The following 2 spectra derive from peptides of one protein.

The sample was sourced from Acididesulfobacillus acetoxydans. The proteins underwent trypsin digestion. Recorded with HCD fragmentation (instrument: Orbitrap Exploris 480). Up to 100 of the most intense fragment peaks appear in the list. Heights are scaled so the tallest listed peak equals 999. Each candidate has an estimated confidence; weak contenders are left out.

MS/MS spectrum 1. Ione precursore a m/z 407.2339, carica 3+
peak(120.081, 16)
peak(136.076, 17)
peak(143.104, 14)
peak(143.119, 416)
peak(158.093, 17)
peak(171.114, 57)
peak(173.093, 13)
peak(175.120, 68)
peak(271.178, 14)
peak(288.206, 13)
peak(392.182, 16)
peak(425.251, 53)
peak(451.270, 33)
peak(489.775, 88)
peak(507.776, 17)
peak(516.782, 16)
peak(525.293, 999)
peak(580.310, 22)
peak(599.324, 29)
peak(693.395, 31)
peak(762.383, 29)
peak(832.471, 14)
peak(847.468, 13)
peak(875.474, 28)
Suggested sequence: GIAERLEYLR (99%)
Interpreted peaks:
136.076 Y immonium
143.119 a2
158.093 y1-NH3
171.114 b2
175.120 y1
271.178 y2-NH3
288.206 y2
425.251 y6++
451.270 y3
489.775 y7++
516.782 y8-NH3++
525.293 y8++
580.310 y4
693.395 y5
832.471 y6-NH3

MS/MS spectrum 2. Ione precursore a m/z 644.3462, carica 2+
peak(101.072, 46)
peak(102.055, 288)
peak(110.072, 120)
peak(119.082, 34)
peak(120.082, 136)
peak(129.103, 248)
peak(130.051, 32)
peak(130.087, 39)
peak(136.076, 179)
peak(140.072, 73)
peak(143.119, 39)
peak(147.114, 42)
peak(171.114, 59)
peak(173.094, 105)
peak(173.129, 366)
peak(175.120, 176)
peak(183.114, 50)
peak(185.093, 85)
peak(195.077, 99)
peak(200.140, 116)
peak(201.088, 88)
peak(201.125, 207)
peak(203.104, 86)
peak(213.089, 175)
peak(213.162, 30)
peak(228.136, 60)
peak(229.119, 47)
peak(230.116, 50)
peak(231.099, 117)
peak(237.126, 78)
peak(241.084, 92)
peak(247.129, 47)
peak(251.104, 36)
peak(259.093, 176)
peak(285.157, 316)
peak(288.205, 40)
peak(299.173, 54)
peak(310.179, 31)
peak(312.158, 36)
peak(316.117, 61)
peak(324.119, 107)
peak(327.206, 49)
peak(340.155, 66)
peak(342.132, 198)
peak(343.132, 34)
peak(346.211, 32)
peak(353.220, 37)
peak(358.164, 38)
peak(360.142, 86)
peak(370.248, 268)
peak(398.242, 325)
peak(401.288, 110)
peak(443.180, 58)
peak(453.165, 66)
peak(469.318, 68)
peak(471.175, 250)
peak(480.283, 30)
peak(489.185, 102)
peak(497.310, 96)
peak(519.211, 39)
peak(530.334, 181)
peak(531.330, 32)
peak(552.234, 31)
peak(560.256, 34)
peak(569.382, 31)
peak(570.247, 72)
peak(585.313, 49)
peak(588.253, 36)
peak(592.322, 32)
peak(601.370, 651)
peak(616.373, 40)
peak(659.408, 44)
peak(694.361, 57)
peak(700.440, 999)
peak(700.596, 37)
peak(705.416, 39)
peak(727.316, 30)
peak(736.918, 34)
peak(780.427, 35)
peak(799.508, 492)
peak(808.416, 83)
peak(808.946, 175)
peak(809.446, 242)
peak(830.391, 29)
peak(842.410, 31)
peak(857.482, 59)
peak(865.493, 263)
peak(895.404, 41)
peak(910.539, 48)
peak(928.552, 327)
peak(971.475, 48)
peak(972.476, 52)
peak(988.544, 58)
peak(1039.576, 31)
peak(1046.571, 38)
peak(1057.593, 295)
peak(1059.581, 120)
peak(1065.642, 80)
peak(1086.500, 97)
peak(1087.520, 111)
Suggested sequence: ETEEVVAELIR (99%)
Interpreted peaks:
102.055 a1
143.119 int(VA-CO)
171.114 int(VA)
175.120 y1
201.125 int(EV-CO)
203.104 a2
213.089 b2-H2O
229.119 int(EV)
231.099 b2
241.084 int(EE-H2O)
259.093 int(EE)
288.205 y2
340.155 int(EEV-H2O)
342.132 b3-H2O
358.164 int(EEV)
360.142 b3
401.288 y3
471.175 b4-H2O
489.185 b4
530.334 y4
560.256 a5
570.247 b5-H2O
588.253 b5
601.370 y5
700.440 y6
799.508 y7
910.539 y8-H2O
928.552 y8
1039.576 y9-H2O
1057.593 y9
Another precursor seems to contribute: AEDYNSWVFR/2 at m/z 643.80, with b2 201.088, b3 316.117, y6 808.416, y7 971.475, y8 1086.500

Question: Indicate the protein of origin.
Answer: Protein tex (DEACI_0626, A0A8S0WX42).

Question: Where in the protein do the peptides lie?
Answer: GIAERLEYLR (77-86), ETEEVVAELIR (405-415).

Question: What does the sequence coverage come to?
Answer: They account for 21 of the protein's 738 residues (3%).